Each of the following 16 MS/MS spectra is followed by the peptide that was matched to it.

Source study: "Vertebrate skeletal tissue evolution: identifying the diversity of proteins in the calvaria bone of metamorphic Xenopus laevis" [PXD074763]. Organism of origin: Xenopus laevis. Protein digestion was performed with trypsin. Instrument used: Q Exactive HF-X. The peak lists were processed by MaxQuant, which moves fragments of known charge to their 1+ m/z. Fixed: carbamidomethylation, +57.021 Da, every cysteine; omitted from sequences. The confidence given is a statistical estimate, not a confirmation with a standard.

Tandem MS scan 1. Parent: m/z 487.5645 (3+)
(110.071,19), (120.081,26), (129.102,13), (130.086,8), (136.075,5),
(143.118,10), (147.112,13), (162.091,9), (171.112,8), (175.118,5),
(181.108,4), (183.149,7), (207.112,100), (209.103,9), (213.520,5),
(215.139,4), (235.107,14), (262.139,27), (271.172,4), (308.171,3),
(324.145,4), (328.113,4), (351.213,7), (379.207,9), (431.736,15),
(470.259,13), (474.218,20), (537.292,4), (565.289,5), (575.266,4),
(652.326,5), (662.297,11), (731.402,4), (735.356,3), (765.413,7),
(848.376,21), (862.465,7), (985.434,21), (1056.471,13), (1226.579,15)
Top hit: SFAVAHWSTPDDK - very strong, 99%
Peaks accounted for: {"a2": 207.112, "y2": 262.139, "Imm-F": 120.081, "y8": 985.434, "y7": 848.376, "y4": 474.218, "Imm-H": 110.071, "y11": 1226.579, "b2": 235.107, "y1": 147.112, "y9": 1056.471, "y1-H2O": 129.102, "y6": 662.297, "int(AV-CO)": 143.118, "int(AVAH)": 379.207, "int(AH)": 209.103, "y1-NH3": 130.086, "int(AV)": 171.112, "int(AH-CO)": 181.108, "y5": 575.266, "int(PDD)": 328.113, "int(HW)": 324.145, "int(VAH)": 308.171}

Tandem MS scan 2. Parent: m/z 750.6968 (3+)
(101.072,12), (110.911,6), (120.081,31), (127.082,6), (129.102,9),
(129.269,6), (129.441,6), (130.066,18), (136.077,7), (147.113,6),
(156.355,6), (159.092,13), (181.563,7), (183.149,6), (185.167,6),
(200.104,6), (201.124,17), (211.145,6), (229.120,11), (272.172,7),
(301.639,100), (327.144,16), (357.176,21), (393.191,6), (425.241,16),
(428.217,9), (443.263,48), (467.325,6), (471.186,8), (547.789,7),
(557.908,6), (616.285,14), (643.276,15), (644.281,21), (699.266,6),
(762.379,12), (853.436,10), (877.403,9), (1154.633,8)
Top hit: VEQAPIVDIM(ox)FNDFGDPAQK - strong, 90%
Peaks accounted for: {"y4": 443.263, "Imm-F": 120.081, "b3": 357.176, "a2": 201.124, "int(PIVD)": 425.241, "y11^2": 643.276, "Imm-Q": 101.072, "y7": 762.379, "b2": 229.120, "b4": 428.217, "y8": 877.403, "y1-H2O": 129.102, "y1": 147.113}

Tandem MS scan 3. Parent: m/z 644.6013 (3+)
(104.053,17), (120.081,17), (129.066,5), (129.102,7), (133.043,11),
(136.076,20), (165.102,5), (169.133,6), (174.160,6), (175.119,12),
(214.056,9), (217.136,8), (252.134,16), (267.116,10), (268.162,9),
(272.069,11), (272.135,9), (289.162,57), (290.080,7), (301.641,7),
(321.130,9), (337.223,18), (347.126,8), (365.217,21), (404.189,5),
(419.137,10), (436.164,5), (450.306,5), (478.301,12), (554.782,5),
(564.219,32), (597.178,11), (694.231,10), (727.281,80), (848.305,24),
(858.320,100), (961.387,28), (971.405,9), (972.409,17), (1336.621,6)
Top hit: ECFCPPGLIMYCDNR - very strong, 99%
Peaks accounted for: {"y6": 858.320, "y5": 727.281, "y2": 289.162, "y4": 564.219, "b8": 961.387, "b7": 848.305, "int(PPGL)": 365.217, "Imm-Y": 136.076, "Imm-F": 120.081, "Imm-M": 104.053, "int(PPG)": 252.134, "int(PPGLI)": 478.301, "y1": 175.119, "b2-H2O": 272.069, "Imm-C(cam)": 133.043, "b4": 597.178, "b5": 694.231, "b3-H2O": 419.137, "y2-NH3": 272.135, "y7": 971.405, "b2": 290.080, "y3": 404.189}

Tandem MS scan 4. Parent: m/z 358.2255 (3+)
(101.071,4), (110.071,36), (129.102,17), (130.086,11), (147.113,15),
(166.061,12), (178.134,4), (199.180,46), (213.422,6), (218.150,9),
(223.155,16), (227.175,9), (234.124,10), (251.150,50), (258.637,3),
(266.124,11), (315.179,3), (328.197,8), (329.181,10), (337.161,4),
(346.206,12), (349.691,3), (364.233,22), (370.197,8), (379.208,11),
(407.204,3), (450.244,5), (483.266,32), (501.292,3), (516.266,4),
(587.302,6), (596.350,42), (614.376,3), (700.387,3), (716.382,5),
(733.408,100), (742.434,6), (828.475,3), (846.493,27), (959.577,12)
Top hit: LLLHLHQAK - very strong, 99%
Peaks accounted for: {"y6": 733.408, "int(LH)": 251.150, "a2": 199.180, "y5": 596.350, "Imm-H": 110.071, "y4": 483.266, "y7": 846.493, "b6^2": 364.233, "y1-H2O": 129.102, "int(LH-CO)": 223.155, "y1": 147.113, "y3": 346.206, "y8": 959.577, "int(LHQ)": 379.208, "int(HQ)": 266.124, "y1-NH3": 130.086, "y3-NH3": 329.181, "y2": 218.150, "b2": 227.175, "y3-H2O": 328.197, "y6-NH3": 716.382, "int(LHQA)": 450.244, "int(HLHQ)": 516.266, "Imm-Q": 101.071, "int(HQA)": 337.161, "int(LHLH)": 501.292}

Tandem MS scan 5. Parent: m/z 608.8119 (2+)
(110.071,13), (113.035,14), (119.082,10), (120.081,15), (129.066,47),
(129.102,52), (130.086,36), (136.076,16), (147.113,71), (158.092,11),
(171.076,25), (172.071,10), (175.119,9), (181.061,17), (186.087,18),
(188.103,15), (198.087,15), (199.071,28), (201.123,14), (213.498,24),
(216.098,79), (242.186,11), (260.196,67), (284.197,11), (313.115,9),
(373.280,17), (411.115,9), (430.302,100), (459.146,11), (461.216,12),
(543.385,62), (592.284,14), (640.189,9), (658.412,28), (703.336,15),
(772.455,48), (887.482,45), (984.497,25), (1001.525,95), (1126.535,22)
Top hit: TNNDNDIGLLK - very strong, 99%
Peaks accounted for: {"y4": 430.302, "y9": 1001.525, "b2": 216.098, "y1": 147.113, "y2": 260.196, "y5": 543.385, "y1-H2O": 129.102, "y7": 772.455, "y8": 887.482, "y1-NH3": 130.086, "y6": 658.412, "b2-NH3": 199.071, "y9-NH3": 984.497, "y3": 373.280, "b2-H2O": 198.087, "a2": 188.103, "y2-H2O": 242.186, "int(NDND)": 459.146, "int(IGL)": 284.197, "b3-NH3": 313.115}

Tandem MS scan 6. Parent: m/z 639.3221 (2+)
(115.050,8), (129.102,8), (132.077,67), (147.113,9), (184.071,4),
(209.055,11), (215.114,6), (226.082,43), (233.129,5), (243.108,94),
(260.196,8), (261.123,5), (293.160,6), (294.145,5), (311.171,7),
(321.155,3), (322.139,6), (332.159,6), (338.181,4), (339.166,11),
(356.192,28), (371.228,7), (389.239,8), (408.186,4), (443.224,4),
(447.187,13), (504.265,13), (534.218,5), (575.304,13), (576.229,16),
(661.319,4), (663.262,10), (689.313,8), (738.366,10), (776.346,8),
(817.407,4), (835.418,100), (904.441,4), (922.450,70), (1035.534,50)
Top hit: NQLSPYADELK - very strong, 99%
Peaks accounted for: {"y7": 835.418, "b2": 243.108, "y8": 922.450, "y9": 1035.534, "b2-NH3": 226.082, "b3": 356.192, "int(PYADE)": 576.229, "int(PYAD)": 447.187, "y5": 575.304, "y4": 504.265, "b3-NH3": 339.166, "y6": 738.366, "y1": 147.113, "y2": 260.196, "y1-H2O": 129.102, "int(PYADEL)": 689.313, "y3": 389.239, "y3-H2O": 371.228, "a2": 215.114, "int(PYA)": 332.159, "int(PY)": 261.123, "int(PY-CO)": 233.129, "y7-H2O": 817.407, "b4": 443.224, "y8-H2O": 904.441, "b3-H2O": 338.181}

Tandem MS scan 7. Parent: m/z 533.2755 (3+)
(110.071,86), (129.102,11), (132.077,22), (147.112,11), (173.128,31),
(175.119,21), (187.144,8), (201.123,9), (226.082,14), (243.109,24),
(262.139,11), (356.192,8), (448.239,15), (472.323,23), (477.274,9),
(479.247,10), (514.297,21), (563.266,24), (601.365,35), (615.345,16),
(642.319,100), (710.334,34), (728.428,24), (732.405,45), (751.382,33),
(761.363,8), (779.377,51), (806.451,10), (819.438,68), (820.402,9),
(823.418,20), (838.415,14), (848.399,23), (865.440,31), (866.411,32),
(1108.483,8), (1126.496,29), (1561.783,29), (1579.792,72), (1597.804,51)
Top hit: RLEAGDHSMELLAR - strong, 90%
Peaks accounted for: {"b6": 642.319, "Imm-H": 110.071, "y7": 819.438, "parent": 1597.804, "b7": 779.377, "y6": 732.405, "y5": 601.365, "a7": 751.382, "b8": 866.411, "b10": 1126.496, "b8-H2O": 848.399, "y4": 472.323, "y1": 175.119, "a8": 838.415, "b7-H2O": 761.363, "b10-H2O": 1108.483}

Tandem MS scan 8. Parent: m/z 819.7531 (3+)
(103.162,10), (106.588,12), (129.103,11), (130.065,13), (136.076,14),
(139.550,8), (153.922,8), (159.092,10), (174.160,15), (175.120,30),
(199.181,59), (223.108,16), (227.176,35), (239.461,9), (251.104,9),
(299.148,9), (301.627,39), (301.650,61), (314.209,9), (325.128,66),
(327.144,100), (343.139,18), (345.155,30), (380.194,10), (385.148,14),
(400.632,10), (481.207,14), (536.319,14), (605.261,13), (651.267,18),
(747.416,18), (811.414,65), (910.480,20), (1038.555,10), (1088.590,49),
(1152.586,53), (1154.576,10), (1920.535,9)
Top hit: LLSYVDTQGNTINQVQM(ox)TFLR - strong, 90%
Peaks accounted for: {"y6": 811.414, "a2": 199.181, "y9": 1152.586, "y9-CH4SO": 1088.590, "b2": 227.176, "y1": 175.120, "y7": 910.480, "y6-CH4SO": 747.416, "y4": 536.319, "Imm-Y": 136.076, "b3": 314.209}

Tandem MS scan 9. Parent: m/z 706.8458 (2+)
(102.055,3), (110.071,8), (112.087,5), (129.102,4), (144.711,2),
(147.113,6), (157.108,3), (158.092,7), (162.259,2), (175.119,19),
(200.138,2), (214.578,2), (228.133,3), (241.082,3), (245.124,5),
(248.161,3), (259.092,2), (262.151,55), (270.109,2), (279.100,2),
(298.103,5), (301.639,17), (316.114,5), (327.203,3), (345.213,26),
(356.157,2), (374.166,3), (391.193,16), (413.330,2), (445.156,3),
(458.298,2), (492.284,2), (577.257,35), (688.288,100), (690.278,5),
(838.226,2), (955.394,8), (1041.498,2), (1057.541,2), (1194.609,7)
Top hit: MSHNNLEEIPTK - very strong, 99%
Peaks accounted for: {"y3": 345.213, "b8": 955.394, "Imm-H": 110.071, "y10": 1194.609, "y1": 147.113, "y1-H2O": 129.102, "y3-H2O": 327.203, "Imm-E": 102.055, "y2": 248.161, "y4": 458.298}

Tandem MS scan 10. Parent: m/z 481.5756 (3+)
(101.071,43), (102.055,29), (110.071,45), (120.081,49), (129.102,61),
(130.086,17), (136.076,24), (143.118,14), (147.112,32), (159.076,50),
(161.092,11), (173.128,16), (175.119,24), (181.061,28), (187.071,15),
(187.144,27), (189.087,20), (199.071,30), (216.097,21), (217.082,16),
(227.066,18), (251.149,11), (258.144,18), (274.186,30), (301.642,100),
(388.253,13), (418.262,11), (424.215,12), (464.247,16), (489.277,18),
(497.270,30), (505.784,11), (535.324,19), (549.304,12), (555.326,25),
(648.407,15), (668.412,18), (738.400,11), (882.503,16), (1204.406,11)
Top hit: EDTSQDVLHLASK - very strong, 99%
Peaks accounted for: {"y1-H2O": 129.102, "Imm-H": 110.071, "Imm-Q": 101.071, "y1": 147.112, "y9-NH3^2": 497.270, "a1": 102.055, "y5": 555.326, "y6": 668.412, "b2-H2O": 227.066, "y1-NH3": 130.086, "y8": 882.503, "a2": 217.082, "y10^2": 549.304, "y9^2": 505.784, "y4": 418.262}

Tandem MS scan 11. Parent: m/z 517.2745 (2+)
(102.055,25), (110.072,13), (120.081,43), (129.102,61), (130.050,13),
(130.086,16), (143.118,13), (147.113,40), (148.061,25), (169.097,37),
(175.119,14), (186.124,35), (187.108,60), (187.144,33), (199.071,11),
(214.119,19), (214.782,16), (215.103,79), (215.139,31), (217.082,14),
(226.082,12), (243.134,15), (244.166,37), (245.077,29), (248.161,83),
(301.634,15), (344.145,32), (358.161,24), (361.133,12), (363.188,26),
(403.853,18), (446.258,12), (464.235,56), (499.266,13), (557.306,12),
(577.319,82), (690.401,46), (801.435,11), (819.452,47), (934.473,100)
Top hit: VDELLTDTK - very strong, 99%
Peaks accounted for: {"y8": 934.473, "y2": 248.161, "y5": 577.319, "b2": 215.103, "y1-H2O": 129.102, "a2": 187.108, "y4": 464.235, "y7": 819.452, "y6": 690.401, "y1": 147.113, "int(LT-CO)": 187.144, "b3": 344.145, "int(LT)": 215.139, "int(DE)": 245.077, "y3": 363.188, "Imm-E": 102.055, "int(DEL)": 358.161, "y1-NH3": 130.086, "int(EL)": 243.134, "int(TD)": 217.082, "int(TD-H2O)": 199.071, "y7-H2O": 801.435}

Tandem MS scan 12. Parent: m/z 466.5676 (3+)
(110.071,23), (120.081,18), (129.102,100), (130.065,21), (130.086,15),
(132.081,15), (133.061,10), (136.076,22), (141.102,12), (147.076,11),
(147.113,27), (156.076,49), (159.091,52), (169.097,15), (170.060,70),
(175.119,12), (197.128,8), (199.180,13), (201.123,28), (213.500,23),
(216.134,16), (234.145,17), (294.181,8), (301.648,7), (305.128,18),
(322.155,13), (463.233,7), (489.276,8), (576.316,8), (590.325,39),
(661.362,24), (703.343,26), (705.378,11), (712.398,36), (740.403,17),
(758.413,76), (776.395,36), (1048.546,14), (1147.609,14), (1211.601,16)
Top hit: WYGSKPM(ox)NLASK - strong, 90%
Peaks accounted for: {"y1-H2O": 129.102, "Imm-W": 159.091, "y7-CH4SO": 712.398, "y7": 776.395, "y4-NH3^2": 201.123, "y1": 147.113, "Imm-Y": 136.076, "y2": 234.145, "y2-H2O": 216.134, "y11": 1211.601, "y1-NH3": 130.086, "y10": 1048.546, "y11-CH4SO": 1147.609, "a2": 322.155}

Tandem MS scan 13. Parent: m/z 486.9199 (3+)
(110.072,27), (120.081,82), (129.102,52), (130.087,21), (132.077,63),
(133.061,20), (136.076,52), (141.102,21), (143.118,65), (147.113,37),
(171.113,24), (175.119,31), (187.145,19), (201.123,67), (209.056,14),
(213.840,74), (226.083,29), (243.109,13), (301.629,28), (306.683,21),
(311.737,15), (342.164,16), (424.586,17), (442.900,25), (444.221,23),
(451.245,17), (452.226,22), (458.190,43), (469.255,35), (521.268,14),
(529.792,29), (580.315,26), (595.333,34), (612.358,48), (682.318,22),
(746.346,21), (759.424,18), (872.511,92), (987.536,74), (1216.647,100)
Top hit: NQGTADFLPSRPR - very strong, 99%
Peaks accounted for: {"y11": 1216.647, "y7": 872.511, "Imm-F": 120.081, "y8": 987.536, "y5": 612.358, "y5-NH3": 595.333, "y1": 175.119, "b2-NH3": 226.083, "y9^2": 529.792, "y10^2": 580.315, "y5^2": 306.683, "b2": 243.109}

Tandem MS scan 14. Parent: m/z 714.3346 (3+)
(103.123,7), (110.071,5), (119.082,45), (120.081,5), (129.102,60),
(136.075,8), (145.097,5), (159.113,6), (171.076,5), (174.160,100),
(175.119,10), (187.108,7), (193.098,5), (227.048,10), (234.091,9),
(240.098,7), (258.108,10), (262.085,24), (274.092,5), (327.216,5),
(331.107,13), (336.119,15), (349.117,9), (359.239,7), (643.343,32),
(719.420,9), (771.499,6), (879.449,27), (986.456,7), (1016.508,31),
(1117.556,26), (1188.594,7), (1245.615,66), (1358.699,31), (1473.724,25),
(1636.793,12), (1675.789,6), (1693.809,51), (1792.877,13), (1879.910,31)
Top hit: TCSVGYDIGATHCNFVLAR - very strong, 99%
Peaks accounted for: {"y11": 1245.615, "y15": 1693.809, "y12": 1358.699, "y8": 1016.508, "y17": 1879.910, "y7": 879.449, "y9": 1117.556, "y13": 1473.724, "b2": 262.085, "int(GYD)": 336.119, "b3-H2O": 331.107, "y16": 1792.877, "y14": 1636.793, "y1": 175.119, "y6": 719.420, "a2": 234.091, "b3": 349.117, "Imm-Y": 136.075, "int(SV)": 187.108, "y10": 1188.594, "y3": 359.239, "y15-H2O": 1675.789, "int(SV-CO)": 159.113, "Imm-H": 110.071, "Imm-F": 120.081}

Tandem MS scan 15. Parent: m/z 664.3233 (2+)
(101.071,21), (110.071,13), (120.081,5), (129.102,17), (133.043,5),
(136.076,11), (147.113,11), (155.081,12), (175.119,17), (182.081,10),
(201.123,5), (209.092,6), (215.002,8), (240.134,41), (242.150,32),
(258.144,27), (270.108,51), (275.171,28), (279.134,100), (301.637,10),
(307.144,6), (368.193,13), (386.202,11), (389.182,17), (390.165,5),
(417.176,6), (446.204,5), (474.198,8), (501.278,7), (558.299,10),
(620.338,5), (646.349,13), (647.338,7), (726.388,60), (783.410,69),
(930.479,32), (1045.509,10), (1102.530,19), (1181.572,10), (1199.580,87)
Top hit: GAPGDFGPAGPAGTR - very strong, 99%
Peaks accounted for: {"y13": 1199.580, "y9": 783.410, "y8": 726.388, "int(PGD)": 270.108, "y10": 930.479, "a2": 101.071, "y12": 1102.530, "y1": 175.119, "int(PG)": 155.081, "y6": 558.299, "y13-H2O": 1181.572, "y11": 1045.509, "int(PGDFG)": 474.198, "y5": 501.278, "int(PGDF)": 417.176, "Imm-F": 120.081}

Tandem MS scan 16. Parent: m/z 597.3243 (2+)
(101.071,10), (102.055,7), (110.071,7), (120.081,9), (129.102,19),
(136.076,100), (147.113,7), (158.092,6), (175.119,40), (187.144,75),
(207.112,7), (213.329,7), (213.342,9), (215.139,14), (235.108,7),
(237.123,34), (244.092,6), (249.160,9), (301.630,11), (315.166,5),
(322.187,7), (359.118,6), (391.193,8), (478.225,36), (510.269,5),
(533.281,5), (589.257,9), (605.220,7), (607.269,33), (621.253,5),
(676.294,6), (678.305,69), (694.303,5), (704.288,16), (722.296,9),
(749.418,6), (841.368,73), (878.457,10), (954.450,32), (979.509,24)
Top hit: TITEDFAGLVK - strong, 90%
Peaks accounted for: {"a2": 187.144, "y9": 979.509, "y1-H2O": 129.102, "b2": 215.139, "y8": 878.457, "Imm-F": 120.081, "y1": 147.113, "Imm-E": 102.055, "y7": 749.418}